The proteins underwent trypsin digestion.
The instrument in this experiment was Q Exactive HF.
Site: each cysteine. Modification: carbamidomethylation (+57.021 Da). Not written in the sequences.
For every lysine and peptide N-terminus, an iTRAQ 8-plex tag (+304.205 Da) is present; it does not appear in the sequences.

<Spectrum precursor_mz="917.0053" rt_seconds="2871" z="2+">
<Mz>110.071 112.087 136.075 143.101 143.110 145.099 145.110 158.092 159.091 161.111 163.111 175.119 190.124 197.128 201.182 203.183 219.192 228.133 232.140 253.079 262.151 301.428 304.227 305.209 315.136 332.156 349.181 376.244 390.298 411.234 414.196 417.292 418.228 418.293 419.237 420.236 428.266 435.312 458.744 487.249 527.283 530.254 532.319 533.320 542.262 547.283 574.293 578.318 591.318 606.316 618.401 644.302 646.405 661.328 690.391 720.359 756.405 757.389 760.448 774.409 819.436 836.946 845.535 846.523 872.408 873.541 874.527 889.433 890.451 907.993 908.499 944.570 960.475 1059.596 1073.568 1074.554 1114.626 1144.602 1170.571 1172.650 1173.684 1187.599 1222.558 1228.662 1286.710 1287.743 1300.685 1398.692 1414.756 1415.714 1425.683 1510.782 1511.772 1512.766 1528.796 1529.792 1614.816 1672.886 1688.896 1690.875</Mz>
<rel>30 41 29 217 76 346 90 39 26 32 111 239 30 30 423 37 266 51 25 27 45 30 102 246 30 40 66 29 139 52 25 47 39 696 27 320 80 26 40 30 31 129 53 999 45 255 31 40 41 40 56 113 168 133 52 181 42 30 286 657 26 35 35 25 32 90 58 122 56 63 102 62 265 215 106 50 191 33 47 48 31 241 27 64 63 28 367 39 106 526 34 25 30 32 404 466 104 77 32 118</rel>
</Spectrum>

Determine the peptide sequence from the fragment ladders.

Precursor m/z 917.0053 at 2+ works out to 1831.996 Da neutral mass.

y-ion ladder, read starting at the C-terminus, from H2O plus a proton (19.018):
y1 175.119: +156.101 = R
y2 262.151: +87.032 = S
y3 349.181: +87.030 = S
y5 547.283: +198.102 = possibly P + T
y6 661.328: +114.045 = N
y7 774.409: +113.081 = L/I
y8 889.433: +115.024 = D
y9 960.475: +71.042 = A
y10 1073.568: +113.093 = L/I
y11 1187.599: +114.031 = N
y12 1300.685: +113.086 = L/I
y13 1415.714: +115.029 = D
MH+ - last y ion: 417.29 = L/I with the terminal +304.21

With a proton (1.007) as the starting point, the b ladder from the N-terminus reads:
b1 418.293: +417.286 = L/I with the terminal +304.21
b2 533.320: +115.027 = D
b3 646.405: +113.085 = L/I
b4 760.448: +114.043 = N
b5 873.541: +113.093 = L/I
b6 944.570: +71.029 = A
b7 1059.596: +115.026 = D
b9 1286.710: +227.114 = possibly L/I + N, or Q + V

These singly charged ions give only part of the sequence: LDLNLADLN<gap 198.102>SSR. Any L could be I.

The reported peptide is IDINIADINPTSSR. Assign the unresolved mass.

PT weighs 198.100, for the gap of 198.102.
Total: 1831.995 Da calculated, 1831.996 Da from the precursor.

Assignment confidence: 0.99
Identified fragments:
175.119  y1+ +R
262.151  y2+ +S
349.181  y3+ +S
547.283  y5+ +PT
661.328  y6+ +N
774.409  y7+ +I
889.433  y8+ +D
960.475  y9+ +A
1073.568  y10+ +I
1187.599  y11+ +N
1300.685  y12+ +I
1415.714  y13+ +D
418.293  b1+ +I
533.320  b2+ +D
646.405  b3+ +I
760.448  b4+ +N
873.541  b5+ +I
944.570  b6+ +A
1059.596  b7+ +D
1286.710  b9+ +IN
158.092  y1-NH3+
332.156  y3-NH3+
530.254  y5-NH3+
644.302  y6-NH3+
756.405  y7-H2O+
757.389  y7-NH3+
872.408  y8-NH3+
1170.571  y11-NH3+
1398.692  y13-NH3+
390.298  a1+
845.535  a5+
907.993  precursor-H2O++
908.499  precursor-NH3++
228.133  internal IN
414.196  internal NIAD
112.087  R-NH3 immonium